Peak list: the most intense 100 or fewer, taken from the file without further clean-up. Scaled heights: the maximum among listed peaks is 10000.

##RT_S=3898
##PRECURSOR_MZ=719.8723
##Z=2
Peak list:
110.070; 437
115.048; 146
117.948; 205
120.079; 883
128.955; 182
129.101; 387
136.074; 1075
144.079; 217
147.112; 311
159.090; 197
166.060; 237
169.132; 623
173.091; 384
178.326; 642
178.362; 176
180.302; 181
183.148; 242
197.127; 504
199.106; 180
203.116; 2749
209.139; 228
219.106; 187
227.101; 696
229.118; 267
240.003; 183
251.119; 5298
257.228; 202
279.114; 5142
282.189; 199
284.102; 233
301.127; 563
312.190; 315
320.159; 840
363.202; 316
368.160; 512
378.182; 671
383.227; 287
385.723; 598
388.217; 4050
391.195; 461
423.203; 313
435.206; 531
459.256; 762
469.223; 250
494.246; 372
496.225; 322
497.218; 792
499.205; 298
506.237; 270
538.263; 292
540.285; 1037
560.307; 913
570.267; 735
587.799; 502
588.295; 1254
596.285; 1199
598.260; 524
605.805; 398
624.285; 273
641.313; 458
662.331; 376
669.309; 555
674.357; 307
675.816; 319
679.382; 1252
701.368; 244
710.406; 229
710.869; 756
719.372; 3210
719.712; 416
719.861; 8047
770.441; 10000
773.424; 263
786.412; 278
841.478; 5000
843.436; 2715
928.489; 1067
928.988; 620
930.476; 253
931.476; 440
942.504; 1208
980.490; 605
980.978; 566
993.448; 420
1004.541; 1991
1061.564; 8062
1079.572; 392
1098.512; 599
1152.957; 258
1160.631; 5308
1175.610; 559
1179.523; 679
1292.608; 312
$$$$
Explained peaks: 147.112 (y1+), 388.217 (y4+), 459.256 (y5+), 560.307 (y6+), 770.441 (y8+), 385.723 (y8++), 841.478 (y9+), 1004.541 (y10+), 1061.564 (y11+), 1160.631 (y12+), 279.114 (b2+), 378.182 (b3+), 435.206 (b4+), 598.260 (b5+), 669.309 (b6+), 980.490 (b9+), 129.101 (y1-H2O+), 251.119 (a2+), 641.313 (a6+), 710.869 (prec-H2O++), 173.091 (internal TA), 312.190 (internal PLT), 320.159 (internal VGY), 383.227 (internal APLT), 391.195 (internal VGYA), 120.079 (F immonium), 136.074 (Y immonium)
Putative peptide: FMVGYAPLTAPGSK, probability 99%
PTMs: none
Formula: C67H103N15O18S
Calculated monoisotopic mass: 1437.7326 Da
Matched intensity: 56%
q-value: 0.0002
Measured neutral mass: 1437.730 Da
Order not fixed by the main ion series: F1-M2, P7-L8, P11-S13

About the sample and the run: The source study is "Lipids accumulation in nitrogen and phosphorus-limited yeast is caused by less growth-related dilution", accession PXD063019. Species in the dataset: Yarrowia lipolytica and Rhodotorula toruloides. Sample conditions: strain: IFO0880; material: cells; method: label-free data-dependent acquisition, Orbitrap Fusion Lumos. Protein cleavage by trypsin. The peptide ions were fragmented by HCD.